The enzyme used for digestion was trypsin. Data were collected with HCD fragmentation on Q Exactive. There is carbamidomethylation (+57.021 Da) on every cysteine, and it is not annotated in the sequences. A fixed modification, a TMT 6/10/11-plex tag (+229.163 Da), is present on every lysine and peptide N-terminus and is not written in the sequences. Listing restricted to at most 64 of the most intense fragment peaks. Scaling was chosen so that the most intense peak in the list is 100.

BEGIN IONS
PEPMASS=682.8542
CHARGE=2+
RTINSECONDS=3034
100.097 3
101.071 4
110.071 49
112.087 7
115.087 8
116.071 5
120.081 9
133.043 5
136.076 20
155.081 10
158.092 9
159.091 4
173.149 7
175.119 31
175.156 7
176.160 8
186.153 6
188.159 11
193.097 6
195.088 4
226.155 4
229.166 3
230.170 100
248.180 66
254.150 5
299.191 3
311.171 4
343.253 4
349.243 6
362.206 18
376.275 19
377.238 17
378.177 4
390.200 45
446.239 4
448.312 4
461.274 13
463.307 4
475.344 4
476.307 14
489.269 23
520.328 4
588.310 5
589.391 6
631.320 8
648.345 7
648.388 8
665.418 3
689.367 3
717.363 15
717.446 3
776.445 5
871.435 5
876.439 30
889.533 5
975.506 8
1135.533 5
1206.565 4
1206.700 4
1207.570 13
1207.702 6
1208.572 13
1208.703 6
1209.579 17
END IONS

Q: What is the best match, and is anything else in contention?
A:
  CVPMPGVGYR: very strong, 99%

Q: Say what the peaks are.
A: cleaved tag at 230.17, b1+ at 390.20, y1+ at 175.12, y8+ at 876.44, b2+ at 489.27, Y immonium at 136.08, a1+ at 362.21, b4+ at 717.36, a2+ at 461.27, y1-NH3+ at 158.09, y9+ at 975.51, y6-NH3+ at 631.32, y6+ at 648.35, R-NH3 immonium at 112.09, b6+ at 871.44, int. PGV at 254.15, C(cam) immonium at 133.04, y3-NH3+ at 378.18, int. PGVG at 311.17, a4+ at 689.37

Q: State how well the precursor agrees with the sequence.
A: That is an error of -0.4 ppm, since the calculated m/z is 682.8545.